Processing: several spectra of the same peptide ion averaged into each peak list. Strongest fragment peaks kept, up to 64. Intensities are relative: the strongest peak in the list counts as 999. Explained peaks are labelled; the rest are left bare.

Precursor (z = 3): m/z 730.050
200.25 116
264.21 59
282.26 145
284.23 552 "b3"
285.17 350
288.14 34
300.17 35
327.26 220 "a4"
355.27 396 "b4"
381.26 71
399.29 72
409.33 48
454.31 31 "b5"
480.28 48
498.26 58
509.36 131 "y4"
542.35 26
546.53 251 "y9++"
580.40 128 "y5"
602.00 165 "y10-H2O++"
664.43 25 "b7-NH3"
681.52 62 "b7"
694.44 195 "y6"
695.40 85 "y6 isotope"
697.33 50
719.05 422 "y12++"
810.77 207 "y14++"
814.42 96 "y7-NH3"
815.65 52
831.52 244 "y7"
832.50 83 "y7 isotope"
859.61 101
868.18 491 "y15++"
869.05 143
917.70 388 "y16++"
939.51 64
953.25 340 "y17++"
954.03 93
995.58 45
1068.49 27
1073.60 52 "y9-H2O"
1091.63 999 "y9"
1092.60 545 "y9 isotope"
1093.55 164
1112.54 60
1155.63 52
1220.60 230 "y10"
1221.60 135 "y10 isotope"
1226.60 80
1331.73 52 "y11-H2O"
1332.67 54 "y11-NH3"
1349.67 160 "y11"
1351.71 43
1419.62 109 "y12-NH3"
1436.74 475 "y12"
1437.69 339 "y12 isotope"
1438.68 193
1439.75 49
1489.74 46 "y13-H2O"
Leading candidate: ALVAVNLASEEPYHNAL(+6.02)NEK
Probability: 99%
Next best: n/a
Chemical formula: C90[13C]6H152N26O32; Calculated mass: 2187.1267 Da; Share of listed intensity explained: 77%; Protein's organism: Escherichia coli

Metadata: Biological source: Escherichia coli. Fragmented using HCD. Low-resolution MS/MS; allow 0.5 m/z on fragment masses.